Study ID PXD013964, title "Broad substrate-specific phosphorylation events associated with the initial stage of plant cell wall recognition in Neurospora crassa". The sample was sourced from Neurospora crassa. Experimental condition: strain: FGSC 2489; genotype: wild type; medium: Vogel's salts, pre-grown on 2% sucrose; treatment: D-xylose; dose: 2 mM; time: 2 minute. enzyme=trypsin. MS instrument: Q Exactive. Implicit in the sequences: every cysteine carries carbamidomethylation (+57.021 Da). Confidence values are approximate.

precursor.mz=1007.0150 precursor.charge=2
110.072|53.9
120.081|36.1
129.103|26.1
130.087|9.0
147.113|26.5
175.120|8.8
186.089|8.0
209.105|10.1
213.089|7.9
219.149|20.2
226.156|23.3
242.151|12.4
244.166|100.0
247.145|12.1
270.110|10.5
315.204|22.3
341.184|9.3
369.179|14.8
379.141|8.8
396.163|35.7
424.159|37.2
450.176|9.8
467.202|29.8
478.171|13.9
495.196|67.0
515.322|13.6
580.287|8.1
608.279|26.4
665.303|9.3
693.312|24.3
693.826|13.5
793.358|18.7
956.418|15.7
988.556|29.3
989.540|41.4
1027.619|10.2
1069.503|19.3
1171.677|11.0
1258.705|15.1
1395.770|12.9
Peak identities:
147.113 y1
244.166 y2
315.204 y3
515.322 y5
424.159 b4
495.196 b5
608.279 b6
665.303 b7
793.358 b8
956.418 b9
1069.503 b10
693.312 b13++
129.103 y1-H2O
130.087 y1-NH3
226.156 y2-H2O
478.171 b5-NH3
396.163 a4
467.202 a5
580.287 a6
186.089 internal GQ
209.105 internal HA
242.151 internal ALG
110.072 Imm-H
Rank 1: DGNHALGQYLMNALSLAPK - firm, 99%
Calculated monoisotopic mass: 2012.0149 Da; Precursor error: +0.2 ppm; Bonds covered: 12 of 18; Neutral mass: 2012.015 Da